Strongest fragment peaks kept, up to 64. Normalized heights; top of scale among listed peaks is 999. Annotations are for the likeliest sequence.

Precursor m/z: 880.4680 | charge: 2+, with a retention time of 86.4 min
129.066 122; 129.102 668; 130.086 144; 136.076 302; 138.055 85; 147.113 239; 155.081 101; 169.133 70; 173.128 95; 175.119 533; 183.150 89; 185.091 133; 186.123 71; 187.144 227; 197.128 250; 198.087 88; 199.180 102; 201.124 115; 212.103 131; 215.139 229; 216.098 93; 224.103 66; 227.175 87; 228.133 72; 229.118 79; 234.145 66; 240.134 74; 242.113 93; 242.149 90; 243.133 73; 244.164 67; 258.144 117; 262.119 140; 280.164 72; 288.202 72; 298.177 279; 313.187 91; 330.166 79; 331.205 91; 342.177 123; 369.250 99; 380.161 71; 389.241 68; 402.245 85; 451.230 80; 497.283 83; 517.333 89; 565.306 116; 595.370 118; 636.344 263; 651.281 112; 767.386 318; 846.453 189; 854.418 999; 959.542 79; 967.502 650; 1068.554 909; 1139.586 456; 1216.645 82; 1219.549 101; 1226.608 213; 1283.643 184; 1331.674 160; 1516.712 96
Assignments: {"y1-H2O": 129.102, "b3-H2O": 298.177, "b2-H2O": 197.128, "y1": 147.113, "b2": 215.139, "a2": 187.144, "y7": 846.453, "y11": 1331.674, "y1-NH3": 130.086, "y2-H2O": 258.144, "y4": 517.333, "y10": 1216.645, "y8": 959.542, "y3": 389.241}
Possible identities:
1. LTTLDEQLEAEKLEK: 99%
Modifications: none; Chemical formula: C76H130N18O29; Precursor error: -2.1 ppm; Backbone bonds with an ion: 8 of 14; Measured neutral mass: 1758.921 Da; Residues whose order the peaks leave open: L1-T2, T3-L4, E6-Q7, E9-E11, L13-E14

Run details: Organism of origin: Schistosoma mansoni. Proteins were proteolysed with trypsin.